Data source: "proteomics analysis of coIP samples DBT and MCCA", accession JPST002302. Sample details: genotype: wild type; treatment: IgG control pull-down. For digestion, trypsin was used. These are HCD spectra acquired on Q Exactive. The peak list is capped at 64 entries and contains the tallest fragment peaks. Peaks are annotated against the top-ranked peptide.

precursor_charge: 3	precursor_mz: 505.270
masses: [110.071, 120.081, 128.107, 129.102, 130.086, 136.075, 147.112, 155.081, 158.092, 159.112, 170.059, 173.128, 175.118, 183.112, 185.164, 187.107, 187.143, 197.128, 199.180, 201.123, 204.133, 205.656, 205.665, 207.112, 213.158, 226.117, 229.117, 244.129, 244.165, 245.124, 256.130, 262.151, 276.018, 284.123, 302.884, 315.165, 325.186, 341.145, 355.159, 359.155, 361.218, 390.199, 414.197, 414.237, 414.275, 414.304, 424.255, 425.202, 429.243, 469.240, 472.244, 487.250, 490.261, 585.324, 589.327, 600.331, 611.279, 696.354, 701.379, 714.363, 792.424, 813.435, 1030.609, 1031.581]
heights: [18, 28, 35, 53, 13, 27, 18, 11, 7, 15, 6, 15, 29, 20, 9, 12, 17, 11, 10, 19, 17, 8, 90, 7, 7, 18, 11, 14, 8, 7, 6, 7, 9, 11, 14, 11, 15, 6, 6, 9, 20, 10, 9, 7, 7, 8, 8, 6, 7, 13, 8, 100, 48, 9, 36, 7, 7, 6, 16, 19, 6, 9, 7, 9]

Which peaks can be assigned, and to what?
{"147.11": "y1", "204.13": "y2", "390.20": "y4", "487.25": "y5", "600.33": "y6", "701.38": "y7", "244.13": "b2", "472.24": "b4", "585.32": "b5", "714.36": "b6", "813.44": "b7", "129.10": "y1-H2O", "130.09": "y1-NH3", "187.11": "y2-NH3", "315.17": "y3-H2O", "469.24": "y5-H2O", "226.12": "b2-H2O", "325.19": "b3-H2O", "696.35": "b6-H2O", "284.12": "PGE internal", "341.15": "PGEG internal"}

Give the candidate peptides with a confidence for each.
1) DKVELEVTLPGEGK (good, 90%)
Further peaks fit a co-eluting peptide: VPQVSTPTLVEVSR, 3+, precursor 504.62. Ions: y1 175.12, b2 197.13, y2 262.15, y3 361.22, b4 424.26, y4 490.26, y5 589.33